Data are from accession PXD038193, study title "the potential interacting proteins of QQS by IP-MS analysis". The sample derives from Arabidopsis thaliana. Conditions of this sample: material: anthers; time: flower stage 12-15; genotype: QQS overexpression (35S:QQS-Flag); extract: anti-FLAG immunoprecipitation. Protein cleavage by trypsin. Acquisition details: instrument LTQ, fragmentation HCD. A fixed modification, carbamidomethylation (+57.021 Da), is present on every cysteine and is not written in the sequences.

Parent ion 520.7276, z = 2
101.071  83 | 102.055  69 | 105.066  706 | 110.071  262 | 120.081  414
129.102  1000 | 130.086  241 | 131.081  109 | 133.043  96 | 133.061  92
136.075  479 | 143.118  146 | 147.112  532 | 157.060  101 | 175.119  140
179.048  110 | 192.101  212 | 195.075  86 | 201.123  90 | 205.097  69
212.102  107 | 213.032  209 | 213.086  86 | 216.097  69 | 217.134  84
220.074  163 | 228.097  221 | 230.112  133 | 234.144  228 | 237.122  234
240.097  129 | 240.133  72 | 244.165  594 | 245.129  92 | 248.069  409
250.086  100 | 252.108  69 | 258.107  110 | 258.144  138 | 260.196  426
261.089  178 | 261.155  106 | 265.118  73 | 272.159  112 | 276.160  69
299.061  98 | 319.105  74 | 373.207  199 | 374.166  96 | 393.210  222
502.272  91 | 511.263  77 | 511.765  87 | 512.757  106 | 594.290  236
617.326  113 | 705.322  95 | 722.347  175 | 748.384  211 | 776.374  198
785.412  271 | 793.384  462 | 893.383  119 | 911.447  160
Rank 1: SCAQSCISK
Chance of being right: 99%
PTMs: only the fixed ones
Calculated mass: 1039.4427 Da
Cleavages seen: 5 of 8
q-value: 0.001
Residues the ladder does not order: S1-C2, S5-I7
Fragment matches: 101.07 is imm(Q) | 129.10 is y1-H2O | 130.09 is y1-NH3 | 133.04 is imm(C(cam)) | 147.11 is y1 | 220.07 is a2 | 234.14 is y2 | 245.13 is y4-H2O++ | 248.07 is b2 | 319.11 is b3 | 594.29 is y5 | 705.32 is y6-NH3 | 722.35 is y6 | 793.38 is y7